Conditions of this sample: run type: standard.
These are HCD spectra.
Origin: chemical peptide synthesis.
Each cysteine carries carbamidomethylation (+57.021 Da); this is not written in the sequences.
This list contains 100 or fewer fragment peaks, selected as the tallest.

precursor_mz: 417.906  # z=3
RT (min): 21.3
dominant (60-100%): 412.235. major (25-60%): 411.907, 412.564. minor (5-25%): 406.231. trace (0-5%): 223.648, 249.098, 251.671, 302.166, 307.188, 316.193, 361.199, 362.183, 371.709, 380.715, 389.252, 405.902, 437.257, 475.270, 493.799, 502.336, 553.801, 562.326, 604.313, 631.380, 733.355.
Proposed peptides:
* QHLLEEINKK (0.99)
Mods: none; Monoisotopic mass: 1250.6983 Da; Share of listed intensity explained: 74%; Bond coverage: 7 of 9; Measured neutral mass: 1250.696 Da
Assigned peaks: 249.098 [b2-NH3+], 251.671 [y4++], 302.166 [b5-H2O++], 307.188 [y5-H2O++], 316.193 [y5++], 361.199 [b3-H2O+], 362.183 [b3-NH3+], 371.709 [y6-H2O++], 380.715 [y6++], 389.252 [y3+], 411.907 [precursor-H2O+++], 412.235 [precursor-NH3+++], 437.257 [y7++], 475.270 [b4-NH3+], 493.799 [y8++], 502.336 [y4+], 562.326 [y9++], 604.313 [b5-NH3+], 631.380 [y5+], 733.355 [b6-NH3+]